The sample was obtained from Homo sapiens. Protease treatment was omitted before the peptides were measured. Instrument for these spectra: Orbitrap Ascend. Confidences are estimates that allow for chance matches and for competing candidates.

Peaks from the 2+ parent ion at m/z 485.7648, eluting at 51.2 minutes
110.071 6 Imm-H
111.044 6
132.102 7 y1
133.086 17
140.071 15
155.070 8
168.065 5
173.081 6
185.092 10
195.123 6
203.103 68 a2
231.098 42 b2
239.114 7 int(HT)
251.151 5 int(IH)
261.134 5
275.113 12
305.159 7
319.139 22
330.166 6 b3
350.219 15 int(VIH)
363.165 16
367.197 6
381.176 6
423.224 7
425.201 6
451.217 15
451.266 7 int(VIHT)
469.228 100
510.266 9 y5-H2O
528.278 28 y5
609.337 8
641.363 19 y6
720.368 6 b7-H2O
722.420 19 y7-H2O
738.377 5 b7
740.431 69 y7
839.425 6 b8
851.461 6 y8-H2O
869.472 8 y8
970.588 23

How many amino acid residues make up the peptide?
The peptide is 9 residues long.

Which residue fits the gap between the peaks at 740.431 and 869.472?
Taking the difference yields 129.041, in agreement with glutamate (E), residue mass 129.043.

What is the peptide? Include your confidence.
- TEVIHTGTL	0.99

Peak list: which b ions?
b2, b3, b7 and b8.

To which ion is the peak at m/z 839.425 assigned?
The peak at m/z 839.425 comes from b8, that is, the first 8 residues (TEVIHTGT), charge 1+.

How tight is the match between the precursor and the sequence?
A theoretical m/z of 485.7638 puts the error at +2.0 ppm.